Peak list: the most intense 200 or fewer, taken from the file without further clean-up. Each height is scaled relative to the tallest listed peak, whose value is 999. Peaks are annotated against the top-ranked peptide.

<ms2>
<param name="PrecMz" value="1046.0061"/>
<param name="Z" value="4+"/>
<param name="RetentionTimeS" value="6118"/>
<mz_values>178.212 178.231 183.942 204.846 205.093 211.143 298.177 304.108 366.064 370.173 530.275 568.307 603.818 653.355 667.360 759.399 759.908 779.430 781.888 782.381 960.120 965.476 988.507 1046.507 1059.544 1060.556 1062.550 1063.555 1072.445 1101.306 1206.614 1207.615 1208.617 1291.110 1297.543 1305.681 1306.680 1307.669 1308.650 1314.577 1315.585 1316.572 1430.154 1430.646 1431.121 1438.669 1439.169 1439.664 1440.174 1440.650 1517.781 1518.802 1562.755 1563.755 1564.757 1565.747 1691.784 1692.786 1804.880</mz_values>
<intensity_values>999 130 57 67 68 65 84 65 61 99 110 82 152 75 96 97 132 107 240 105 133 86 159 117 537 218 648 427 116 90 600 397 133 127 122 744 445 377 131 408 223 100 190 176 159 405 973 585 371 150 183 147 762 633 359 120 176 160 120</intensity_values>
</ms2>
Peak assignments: 211.143 PI internal, 298.177 PIS internal, 370.173 PSAN internal, 530.275 b10²⁺, 781.888 y12²⁺, 988.507 b9, 1059.544 b10, 1060.556 b10 13C, 1062.550 y7, 1063.555 y7 13C, 1206.614 b11, 1207.615 b11 13C, 1208.617 b11 13C2, 1305.681 b12, 1306.680 b12 13C, 1430.154 y24-NH3²⁺, 1430.646 y24-NH3²⁺ 13C, 1438.669 y24²⁺, 1439.169 y24²⁺ 13C, 1439.664 y24²⁺ 13C2, 1440.174 y24²⁺ 13C3, 1562.755 y12, 1563.755 y12 13C, 1564.757 y12 13C2, 1691.784 y13, 1692.786 y13 13C, 1804.880 y14
Proposed peptide: KIGYNPDTVAFVPISGWNGDNMLEPSANMPWFK(gg)GWK 85%
PTMs: a diglycine remnant of ubiquitin on K33
Theoretical neutral mass: 4179.9975 Da
Mass error: -0.5 ppm
Cleavages seen: 8 of 35
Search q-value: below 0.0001
Precursor neutral mass: 4179.995 Da
Order not shown by the fragments: K1-V9, P13-M22, P25-M29, P30-K36

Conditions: The sample is from Homo sapiens. Experimental condition: strain: HEK293T; material: cells; genotype: mysterin RING finger mutant (H4014N) overexpression; extract: K-ε-GG ubiquitin remnant peptide enrichment. Peptides were produced with trypsin as the protease. Data were collected with HCD fragmentation on Orbitrap Fusion Lumos.